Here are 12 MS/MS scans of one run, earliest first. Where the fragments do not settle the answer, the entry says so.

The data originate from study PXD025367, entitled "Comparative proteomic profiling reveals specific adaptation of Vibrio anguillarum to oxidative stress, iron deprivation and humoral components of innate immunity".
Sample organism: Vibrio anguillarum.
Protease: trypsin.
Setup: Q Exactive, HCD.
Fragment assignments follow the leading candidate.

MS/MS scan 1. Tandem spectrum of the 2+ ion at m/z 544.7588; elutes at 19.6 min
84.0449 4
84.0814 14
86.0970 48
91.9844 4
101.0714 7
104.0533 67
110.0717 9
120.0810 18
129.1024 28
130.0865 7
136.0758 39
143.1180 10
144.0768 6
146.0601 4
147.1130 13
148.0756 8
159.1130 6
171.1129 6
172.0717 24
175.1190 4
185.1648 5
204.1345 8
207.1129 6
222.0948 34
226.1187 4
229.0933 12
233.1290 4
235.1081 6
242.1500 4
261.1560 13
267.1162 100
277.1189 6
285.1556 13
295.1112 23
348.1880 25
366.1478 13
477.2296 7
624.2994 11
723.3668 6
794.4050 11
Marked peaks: 147.1130 is y1 +K, 204.1345 is y2 +G, 261.1560 is y3 +G, 348.1880 is y4 +S, 477.2296 is y5 +Q[Deamidated], 624.2994 is y6 +F, 723.3668 is y7 +V, 794.4050 is y8 +A, 295.1112 is b2 +MY, 366.1478 is b3 +A, 129.1024 is y1-H2O, 130.0865 is y1-NH3, 267.1162 is a2, 143.1180 is int(AV-CO), 171.1129 is int(AV), 207.1129 is int(YA-CO), 235.1081 is int(YA), 277.1189 is int(FQ[Deamidated]), 84.0814 is immonium K-NH3, 104.0533 is immonium M, 120.0810 is immonium F, 136.0758 is immonium Y
Candidate sequences:
* MYAVFQ[Deamidated]SGGK (high)
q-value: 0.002
Observed mass: 1087.503 Da

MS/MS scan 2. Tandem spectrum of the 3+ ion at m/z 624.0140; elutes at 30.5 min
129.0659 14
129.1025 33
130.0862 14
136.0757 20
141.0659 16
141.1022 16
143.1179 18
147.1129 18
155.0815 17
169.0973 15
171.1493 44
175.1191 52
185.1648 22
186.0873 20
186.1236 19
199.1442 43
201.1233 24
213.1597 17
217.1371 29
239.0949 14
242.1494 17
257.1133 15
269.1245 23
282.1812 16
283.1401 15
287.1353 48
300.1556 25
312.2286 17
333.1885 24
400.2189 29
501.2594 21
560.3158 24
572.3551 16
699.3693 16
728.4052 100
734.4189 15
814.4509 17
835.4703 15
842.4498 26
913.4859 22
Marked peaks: 175.1191 is y1 +R, 572.3551 is y5, 814.4509 is y7 +NQ, 199.1442 is b2 +VV, 312.2286 is b3 +I, 171.1493 is a2
Candidate sequences:
* VVIVGC[Carbamidomethyl]GAQGLNQGLNLR picked at isotope +2 (medium)
Observed mass: 1869.020 Da (M+2 peak)

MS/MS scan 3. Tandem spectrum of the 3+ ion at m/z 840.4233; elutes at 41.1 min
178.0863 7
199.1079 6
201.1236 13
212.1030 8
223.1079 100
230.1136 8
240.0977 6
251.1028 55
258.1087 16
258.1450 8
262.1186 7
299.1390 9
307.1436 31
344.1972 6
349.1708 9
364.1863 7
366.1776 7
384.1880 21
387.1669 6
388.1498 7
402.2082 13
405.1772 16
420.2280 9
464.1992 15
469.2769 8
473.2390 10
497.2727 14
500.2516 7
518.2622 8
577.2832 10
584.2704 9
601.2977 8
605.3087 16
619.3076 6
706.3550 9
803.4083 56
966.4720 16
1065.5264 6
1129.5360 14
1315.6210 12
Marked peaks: 307.1436 is y2 +C[Carbamidomethyl]K, 420.2280 is y3 +I, 605.3087 is y6 +GGA, 706.3550 is y7 +T, 803.4083 is y8 +P, 402.2082 is y8 2+, 966.4720 is y9 +Y, 1129.5360 is y10 +Y, 258.1087 is b2 +QE, 405.1772 is b3 +F, 518.2622 is b4 +I, 619.3076 is b5 +T, 240.0977 is b2-H2O, 387.1669 is b3-H2O, 388.1498 is b3-NH3, 500.2516 is b4-H2O, 601.2977 is b5-H2O, 230.1136 is a2, 199.1079 is int(PT), 201.1236 is int(VT), 258.1450 is int(VTG), 384.1880 is int(PTGGA), 497.2727 is int(PTGGAI)
Candidate sequences:
* QEFITIGTGSVTGVYYPTGGAIC[Carbamidomethyl]K (fairly high)
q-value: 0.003
Observed mass: 2518.248 Da

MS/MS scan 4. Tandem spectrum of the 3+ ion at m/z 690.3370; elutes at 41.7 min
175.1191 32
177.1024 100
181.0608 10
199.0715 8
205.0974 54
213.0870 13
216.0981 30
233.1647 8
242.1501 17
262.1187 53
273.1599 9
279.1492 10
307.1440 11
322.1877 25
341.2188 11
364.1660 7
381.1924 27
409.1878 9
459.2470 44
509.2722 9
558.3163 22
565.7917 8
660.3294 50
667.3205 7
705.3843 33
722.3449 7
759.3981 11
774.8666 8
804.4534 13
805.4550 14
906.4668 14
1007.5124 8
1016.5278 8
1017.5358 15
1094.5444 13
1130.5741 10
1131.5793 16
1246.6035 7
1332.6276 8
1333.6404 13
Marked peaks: 175.1191 is y1 +R, 322.1877 is y2 +F, 459.2470 is y3 +H, 558.3163 is y4 +V, 705.3843 is y5 +F, 804.4534 is y6 +V, 1016.5278 is y8 +PD, 1130.5741 is y10 +GG, 565.7917 is y10 2+, 1332.6276 is y12 +SN[Deamidated], 205.0974 is b2 +GF, 262.1187 is b3 +G, 409.1878 is b4 +F, 177.1024 is a2, 381.1924 is a4, 213.0870 is int(PD), 216.0981 is int(SQ), 805.4550 is y6 13C
Candidate sequences:
* GFGFISQSN[Deamidated]GGPDVFVHFR (fairly high)
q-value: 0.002
Observed mass: 2067.989 Da

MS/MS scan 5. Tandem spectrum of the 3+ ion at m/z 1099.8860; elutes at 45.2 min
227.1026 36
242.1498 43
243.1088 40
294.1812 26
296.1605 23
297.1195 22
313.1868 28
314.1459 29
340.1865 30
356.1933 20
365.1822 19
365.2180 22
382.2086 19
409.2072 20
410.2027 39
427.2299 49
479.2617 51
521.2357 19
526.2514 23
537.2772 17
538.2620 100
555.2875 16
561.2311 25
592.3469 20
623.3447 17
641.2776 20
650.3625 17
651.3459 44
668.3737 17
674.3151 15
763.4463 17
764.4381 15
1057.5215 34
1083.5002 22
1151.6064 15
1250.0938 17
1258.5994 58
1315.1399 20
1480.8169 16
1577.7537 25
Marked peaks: 294.1812 is y2 +FK, 365.2180 is y3 +A, 479.2617 is y4 +N, 592.3469 is y5 +I, 1151.6064 is y11, 1577.7537 is y15, 1258.5994 is y24 2+, 1315.1399 is y25 2+ +L, 242.1498 is b2 +QL, 313.1868 is b3 +A, 427.2299 is b4 +N, 555.2875 is b5 +Q, 668.3737 is b6 +I, 1250.0938 is y24-NH3 2+, 296.1605 is b3-NH3, 410.2027 is b4-NH3, 537.2772 is b5-H2O, 538.2620 is b5-NH3, 650.3625 is b6-H2O, 651.3459 is b6-NH3, 763.4463 is b7-H2O, 227.1026 is int(PE), 243.1088 is int(NQ), 314.1459 is int(ANQ), 340.1865 is int(LPE), 356.1933 is int(NQI), 526.2514 is int(PELAD), 641.2776 is int(PELADD)
Candidate sequences:
* QLANQILPELADDAQVSSHDSSTNGLINAFK picked at isotope +1 (fairly high)
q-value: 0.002
Observed mass: 3296.636 Da (M+1 peak)

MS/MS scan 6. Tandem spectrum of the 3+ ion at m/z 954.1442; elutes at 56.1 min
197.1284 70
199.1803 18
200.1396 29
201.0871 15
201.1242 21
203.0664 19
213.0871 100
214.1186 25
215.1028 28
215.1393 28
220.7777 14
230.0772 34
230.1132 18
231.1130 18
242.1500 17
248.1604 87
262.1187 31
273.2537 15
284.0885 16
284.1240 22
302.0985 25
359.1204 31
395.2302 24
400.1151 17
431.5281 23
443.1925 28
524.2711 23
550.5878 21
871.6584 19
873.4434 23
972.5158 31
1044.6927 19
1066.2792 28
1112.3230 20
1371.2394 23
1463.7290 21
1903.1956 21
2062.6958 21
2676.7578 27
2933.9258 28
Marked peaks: 248.1604 is y2 +TK, 395.2302 is y3 +F, 524.2711 is y4 +E, 200.1396 is b2 +KA, 873.4434 is b9, 972.5158 is b10 +V
Candidate sequences:
* KAPDFTAAAVLGN[Deamidated]GEIVDSFNFAEFTK (low)
* KAPDFTAAAVLGNGEIVDSFN[Deamidated]FAEFTK (very low)
Observed mass: 2859.411 Da

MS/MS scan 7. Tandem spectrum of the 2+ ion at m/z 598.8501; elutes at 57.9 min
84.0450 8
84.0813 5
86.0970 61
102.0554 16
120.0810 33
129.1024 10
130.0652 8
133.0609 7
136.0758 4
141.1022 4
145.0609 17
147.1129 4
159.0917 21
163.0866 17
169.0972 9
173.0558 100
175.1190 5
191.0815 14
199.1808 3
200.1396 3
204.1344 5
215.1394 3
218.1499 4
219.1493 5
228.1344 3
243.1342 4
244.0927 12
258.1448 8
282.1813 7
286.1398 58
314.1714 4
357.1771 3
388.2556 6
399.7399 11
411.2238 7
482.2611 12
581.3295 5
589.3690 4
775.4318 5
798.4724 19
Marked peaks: 147.1129 is y1 +K, 218.1499 is y2 +A, 388.2556 is y4 +AV, 798.4724 is y8, 399.7399 is y8 2+, 173.0558 is b1 +[Carbamyl]-E, 286.1398 is b2 +L, 129.1024 is y1-H2O, 200.1396 is y2-H2O, 145.0609 is a1, 258.1448 is a2, 141.1022 is int(PA-CO), 169.0972 is int(PA), 215.1394 is int(LE-CO), 243.1342 is int(LE), 282.1813 is int(LPA), 314.1714 is int(ALE), 411.2238 is int(PALE), 482.2611 is int(PALEA), 581.3295 is int(PALEAV), 84.0450 is immonium E-H2O, 84.0813 is immonium K-NH3, 86.0970 is immonium L/I, 102.0554 is immonium E
Candidate sequences:
* [Carbamyl]-ELLPALEAVAK (fairly high)
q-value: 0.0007
Observed mass: 1195.686 Da

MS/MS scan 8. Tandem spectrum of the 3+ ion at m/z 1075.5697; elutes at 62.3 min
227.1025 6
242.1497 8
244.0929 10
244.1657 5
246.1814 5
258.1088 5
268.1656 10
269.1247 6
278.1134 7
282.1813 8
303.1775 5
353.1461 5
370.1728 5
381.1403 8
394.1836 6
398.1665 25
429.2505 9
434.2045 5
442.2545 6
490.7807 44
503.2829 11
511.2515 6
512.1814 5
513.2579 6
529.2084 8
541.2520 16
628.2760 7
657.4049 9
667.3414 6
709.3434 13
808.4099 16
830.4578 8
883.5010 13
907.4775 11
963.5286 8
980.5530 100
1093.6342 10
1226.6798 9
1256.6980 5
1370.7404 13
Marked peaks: 303.1775 is y2 +QR, 657.4049 is y5 +QLL, 883.5010 is y7 +PE, 442.2545 is y7 2+, 980.5530 is y8 +P, 490.7807 is y8 2+, 1093.6342 is y9 +L, 1256.6980 is y10 +Y, 1370.7404 is y12 +GG, 1226.6798 is b12, 963.5286 is y8-NH3, 667.3414 is b7-H2O, 227.1025 is int(PE), 242.1497 is int(QL), 258.1088 is int(EQ), 269.1247 is int(PNG), 278.1134 is int(GGY), 282.1813 is int(PAI), 370.1728 is int(NGTP), 398.1665 is int(PNGE), 429.2505 is int(PAIF), 529.2084 is int(PNGEM), 628.2760 is int(PNGEMV)
Candidate sequences:
* ELGINGTPAIFLPNGEMVGGYLPPEQLLQR picked at isotope +1 (medium)
* ELGINGTPAIFLPN[Deamidated]GEMVGGYLPPEQLLQR (very low)
A deamidated peptide is hard to tell from a heavier isotope of the unmodified one.
Observed mass: 3223.687 Da (M+1 peak)

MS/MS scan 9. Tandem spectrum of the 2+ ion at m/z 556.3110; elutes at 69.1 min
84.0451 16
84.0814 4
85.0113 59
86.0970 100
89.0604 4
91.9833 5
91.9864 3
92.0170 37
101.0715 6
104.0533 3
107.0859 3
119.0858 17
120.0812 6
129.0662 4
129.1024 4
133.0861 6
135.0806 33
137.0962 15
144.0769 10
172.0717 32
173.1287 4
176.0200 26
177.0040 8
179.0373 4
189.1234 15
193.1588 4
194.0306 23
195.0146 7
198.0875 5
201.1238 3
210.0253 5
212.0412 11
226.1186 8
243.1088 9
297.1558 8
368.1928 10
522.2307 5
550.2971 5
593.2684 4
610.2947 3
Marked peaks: 189.1234 is y2 +LG, 172.0717 is b1 +[Carbamyl]-Q, 243.1088 is b2 +A, 610.2947 is b6, 522.2307 is b5-NH3, 593.2684 is b6-NH3, 144.0769 is a1, 297.1558 is int(APQ), 368.1928 is int(APQA), 84.0451 is immonium Q-NH3, 86.0970 is immonium L/I, 101.0715 is immonium Q
Candidate sequences:
* [Carbamyl]-QAPQAALSLLG (low)
Observed mass: 1110.607 Da

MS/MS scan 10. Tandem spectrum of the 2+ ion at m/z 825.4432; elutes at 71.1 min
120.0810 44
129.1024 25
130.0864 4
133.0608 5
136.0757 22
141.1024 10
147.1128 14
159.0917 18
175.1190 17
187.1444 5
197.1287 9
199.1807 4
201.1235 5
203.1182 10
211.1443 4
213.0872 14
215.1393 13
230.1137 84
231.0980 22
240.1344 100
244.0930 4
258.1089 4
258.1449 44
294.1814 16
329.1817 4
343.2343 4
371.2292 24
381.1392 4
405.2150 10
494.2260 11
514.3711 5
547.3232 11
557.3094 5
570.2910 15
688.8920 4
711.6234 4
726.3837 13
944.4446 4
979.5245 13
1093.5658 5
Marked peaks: 147.1128 is y1 +K, 294.1814 is y2 +F, 570.2910 is y4 +FE, 726.3837 is y6 +GV, 979.5245 is y9 +GPV, 1093.5658 is y10 +N, 258.1449 is b2 +[Carbamyl]-TI, 371.2292 is b3 +L, 557.3094 is b4 +W, 129.1024 is y1-H2O, 130.0864 is y1-NH3, 405.2150 is y3-H2O, 240.1344 is b2-H2O, 343.2343 is a3, 197.1287 is int(PV), 120.0810 is immonium F, 159.0917 is immonium W
Candidate sequences:
* [Carbamyl]-TILWNGPVGVFEFK (fairly high)
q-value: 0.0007
Observed mass: 1648.872 Da

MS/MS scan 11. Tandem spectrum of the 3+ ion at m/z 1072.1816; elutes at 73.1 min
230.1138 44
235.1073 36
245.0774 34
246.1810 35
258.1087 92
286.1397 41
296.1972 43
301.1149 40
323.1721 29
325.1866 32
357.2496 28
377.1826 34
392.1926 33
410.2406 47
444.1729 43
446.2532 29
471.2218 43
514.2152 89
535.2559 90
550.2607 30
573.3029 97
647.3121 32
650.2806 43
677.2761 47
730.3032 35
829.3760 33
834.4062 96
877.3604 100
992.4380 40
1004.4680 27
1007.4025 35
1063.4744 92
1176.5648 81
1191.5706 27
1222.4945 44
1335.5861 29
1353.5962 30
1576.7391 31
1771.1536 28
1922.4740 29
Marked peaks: 246.1810 is y2 +VK, 535.2559 is y4 +C[Carbamidomethyl]E, 650.2806 is y5 +D, 834.4062 is y7 +AL, 1063.4744 is y9 +ND, 1176.5648 is y10 +L, 514.2152 is b5, 677.2761 is b6 +Y, 877.3604 is b8 +AE, 1353.5962 is b12, 730.3032 is b7-H2O, 1222.4945 is b11-H2O, 1335.5861 is b12-H2O, 235.1073 is int(YA), 296.1972 is int(PVV), 301.1149 is int(NDA), 377.1826 is int(VNY), 410.2406 is int(PVVN), 573.3029 is int(PVVNY)
Candidate sequences:
* PTEGEYAEEFSLLPVVNYLNDALDC[Carbamidomethyl]EVK (fairly high)
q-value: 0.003
Observed mass: 3213.523 Da

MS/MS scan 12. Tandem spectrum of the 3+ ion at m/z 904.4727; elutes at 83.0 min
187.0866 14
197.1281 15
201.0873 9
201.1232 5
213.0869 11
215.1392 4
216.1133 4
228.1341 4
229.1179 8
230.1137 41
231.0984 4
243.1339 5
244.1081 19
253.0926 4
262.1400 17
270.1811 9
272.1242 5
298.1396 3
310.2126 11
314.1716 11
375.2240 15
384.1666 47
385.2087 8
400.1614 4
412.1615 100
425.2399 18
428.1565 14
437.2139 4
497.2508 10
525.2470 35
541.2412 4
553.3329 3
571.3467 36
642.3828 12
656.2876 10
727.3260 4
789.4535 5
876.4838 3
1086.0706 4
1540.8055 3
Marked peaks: 262.1400 is y2 +DK, 375.2240 is y3 +L, 571.3467 is y5 +PV, 642.3828 is y6 +A, 789.4535 is y7 +F, 876.4838 is y8 +S, 1540.8055 is y14, 553.3329 is y5-H2O, 412.1615 is b4-NH3, 525.2470 is b5-NH3, 656.2876 is b6-NH3, 727.3260 is b7-NH3, 197.1281 is int(PV), 201.0873 is int(AE), 201.1232 is int(LS), 215.1392 is int(EL-CO), 216.1133 is int(GW-CO), 229.1179 is int(DI), 243.1339 is int(EL), 244.1081 is int(GW), 253.0926 is int(HD), 272.1242 is int(AAE), 310.2126 is int(PVL), 314.1716 is int(AEL), 385.2087 is int(AAEL), 425.2399 is int(PVLD), 437.2139 is int(IAHD)
Candidate sequences:
* QGGWLMAAELIAHDIDLSFAPVLDK picked at isotope +1 (fairly high)
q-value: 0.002
Observed mass: 2710.396 Da (M+1 peak)